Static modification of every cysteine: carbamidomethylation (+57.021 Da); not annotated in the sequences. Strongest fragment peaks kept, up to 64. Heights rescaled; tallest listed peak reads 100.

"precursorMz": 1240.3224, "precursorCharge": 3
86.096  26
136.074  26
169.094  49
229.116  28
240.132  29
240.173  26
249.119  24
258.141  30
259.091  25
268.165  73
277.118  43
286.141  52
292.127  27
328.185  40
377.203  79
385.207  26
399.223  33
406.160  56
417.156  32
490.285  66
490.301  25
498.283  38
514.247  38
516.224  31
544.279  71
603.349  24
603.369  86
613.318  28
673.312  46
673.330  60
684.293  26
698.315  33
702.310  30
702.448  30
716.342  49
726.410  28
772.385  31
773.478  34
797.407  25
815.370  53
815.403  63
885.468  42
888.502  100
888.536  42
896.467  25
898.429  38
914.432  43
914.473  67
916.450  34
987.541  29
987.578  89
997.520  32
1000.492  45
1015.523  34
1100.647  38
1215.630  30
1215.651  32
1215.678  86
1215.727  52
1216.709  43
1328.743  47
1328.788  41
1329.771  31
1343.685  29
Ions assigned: 888.502 (y8); 987.578 (y9); 1215.678 (y11); 603.369 (y5); 377.203 (y3); 268.165 (int(PAV)); 544.279 (int(PAVFE)); 914.473 (b8); 490.285 (y4); 815.403 (b7); 406.160 (int(FEE)); 286.141 (int(VDA)); 277.118 (int(FE)); 1328.788 (y12); 328.185 (int(VLD)); 1100.647 (y10); 1015.523 (b9); 773.478 (y7); 399.223 (int(LVDA)); 1215.651 (y22-NH3^2); 516.224 (b5); 702.310 (b6); 258.141 (b3); 702.448 (y6); 1215.630 (b11); 240.132 (b3-H2O); 1343.685 (b13); 292.127 (int(GAY)); 86.096 (Imm-L/I); 136.074 (Imm-Y); 385.207 (int(VDAV)); 684.293 (b6-H2O); 259.091 (int(EE)); 896.467 (b8-H2O)
Match: VTGEEWLVTTVGAYLPAVFEEVLDLVDAVILTEK
Match probability: 99%
Theoretical neutral mass: 3717.9645 Da
Error: -5.1 ppm
Matched intensity: 59%
Backbone bonds with an ion: 18 of 33
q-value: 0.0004
Protein: Major vault protein (MVP, Q14764)
Residues the ladder does not order: V1-G3, T10-V11, G12-A13, Y14-V22, T32-K34

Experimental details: Sample species: Homo sapiens. The peptides come from proteins digested with trypsin. Mass spectrometer: TripleTOF 5600.